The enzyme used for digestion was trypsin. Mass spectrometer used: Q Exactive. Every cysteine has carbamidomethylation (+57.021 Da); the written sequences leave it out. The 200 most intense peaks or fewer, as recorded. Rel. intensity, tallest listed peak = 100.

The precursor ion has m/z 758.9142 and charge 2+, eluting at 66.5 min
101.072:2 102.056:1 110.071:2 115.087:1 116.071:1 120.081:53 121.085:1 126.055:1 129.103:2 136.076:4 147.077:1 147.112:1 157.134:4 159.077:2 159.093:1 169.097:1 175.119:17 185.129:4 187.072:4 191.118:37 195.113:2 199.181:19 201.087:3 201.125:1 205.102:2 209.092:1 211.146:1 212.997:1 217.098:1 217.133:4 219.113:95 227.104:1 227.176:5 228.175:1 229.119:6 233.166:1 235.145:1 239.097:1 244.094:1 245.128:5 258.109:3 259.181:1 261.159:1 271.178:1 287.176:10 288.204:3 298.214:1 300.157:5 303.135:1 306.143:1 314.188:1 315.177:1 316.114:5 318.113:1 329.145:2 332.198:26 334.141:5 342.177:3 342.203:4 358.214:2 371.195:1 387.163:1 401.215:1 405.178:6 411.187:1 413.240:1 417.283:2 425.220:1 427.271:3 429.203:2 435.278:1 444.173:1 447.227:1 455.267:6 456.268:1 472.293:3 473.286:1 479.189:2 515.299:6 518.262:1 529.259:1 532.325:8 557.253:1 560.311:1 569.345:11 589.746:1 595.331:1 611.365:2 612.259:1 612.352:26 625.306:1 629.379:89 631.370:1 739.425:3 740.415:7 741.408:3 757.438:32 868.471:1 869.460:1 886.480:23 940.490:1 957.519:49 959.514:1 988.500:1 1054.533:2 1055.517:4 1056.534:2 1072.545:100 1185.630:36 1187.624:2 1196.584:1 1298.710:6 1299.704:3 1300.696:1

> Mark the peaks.
175.12 y1
288.20 y2
532.33 y4
629.38 y5
886.48 y7
957.52 y8
1072.55 y9
1185.63 y10
1298.71 y11
219.11 b2
332.20 b3
560.31 b5
271.18 y2-NH3
515.30 y4-NH3
612.35 y5-NH3
740.42 y6-NH3
868.47 y7-H2O
869.46 y7-NH3
940.49 y8-NH3
1054.53 y9-H2O
1055.52 y9-NH3
314.19 b3-H2O
427.27 b4-H2O
191.12 a2
157.13 AL-CO internal
159.08 DA-CO internal
185.13 AL internal
187.07 DA internal
195.11 PP internal
199.18 LI-CO internal
201.09 AE internal
201.13 ID-CO internal
217.13 PF-CO internal
227.18 LI internal
229.12 ID internal
233.17 FI-CO internal
245.13 PF internal
258.11 EQ internal
261.16 FI internal
298.21 ALI internal
300.16 IDA internal
316.11 DAE internal
329.15 AEQ internal
342.20 LID internal
358.21 PFI internal
413.24 ALID internal
429.20 IDAE internal
444.17 DAEQ internal
455.27 PPFI internal
101.07 Q immonium
102.06 E immonium
120.08 F immonium
121.09 F immonium 13C
456.27 PPFI internal 13C
1299.70 y11 13C

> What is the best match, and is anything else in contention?
FALIDAEQPPFIR - confident

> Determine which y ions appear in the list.
y1, y2, y4, y5, y7, y8, y9, y10 and y11.

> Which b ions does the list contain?
b2, b3 and b5.

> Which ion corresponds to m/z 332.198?
m/z 332.198 corresponds to b3, i.e. the first 3 residues (FAL), charge 1+.

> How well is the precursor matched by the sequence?
The deviation from the calculated m/z of 758.9116 is +3.5 ppm.